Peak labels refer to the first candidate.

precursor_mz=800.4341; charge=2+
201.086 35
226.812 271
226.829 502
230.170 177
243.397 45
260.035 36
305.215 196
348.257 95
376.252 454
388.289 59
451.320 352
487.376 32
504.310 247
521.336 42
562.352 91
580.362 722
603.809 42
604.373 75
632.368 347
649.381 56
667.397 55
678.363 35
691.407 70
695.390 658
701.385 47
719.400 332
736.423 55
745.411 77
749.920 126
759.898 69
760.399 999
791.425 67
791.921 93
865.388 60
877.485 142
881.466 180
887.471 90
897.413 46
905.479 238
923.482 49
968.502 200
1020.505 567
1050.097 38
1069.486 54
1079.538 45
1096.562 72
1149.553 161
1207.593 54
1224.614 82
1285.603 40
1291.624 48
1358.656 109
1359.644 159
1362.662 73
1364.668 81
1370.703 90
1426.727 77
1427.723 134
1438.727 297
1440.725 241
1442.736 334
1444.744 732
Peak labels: 305.215 tag ion, 348.257 a1, 376.252 b1, 451.320 y1, 504.310 b2, 562.352 y2-H2O, 580.362 y2, 603.809 y7-H2O++, 604.373 a3, 632.368 b3, 678.363 y3-NH3, 691.407 a4, 695.390 y3, 701.385 b4-H2O, 719.400 b4, 791.425 prec-H2O++, 791.921 prec-NH3++, 877.485 a5, 881.466 y4, 887.471 b5-H2O, 905.479 b5, 968.502 y5, 1020.505 b6, 1079.538 y6-NH3, 1096.562 y6, 1149.553 b7, 1207.593 y7-NH3, 1224.614 y7
Peptide: (tmtpro)-AQQSWN(deam)EK(tmtpro) [99%]
Mods: a TMTpro tag on the N-terminus, deamidation on N6 and a TMTpro tag on K8; Calculated mass: 1598.8550 Da; Error: -0.8 ppm; Cleavages seen: 7 of 7; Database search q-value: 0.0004; Observed mass: 1598.854 Da; Order taken from the database: none

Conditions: Enzyme used for proteolysis: trypsin. Instrument used: Orbitrap Fusion Lumos.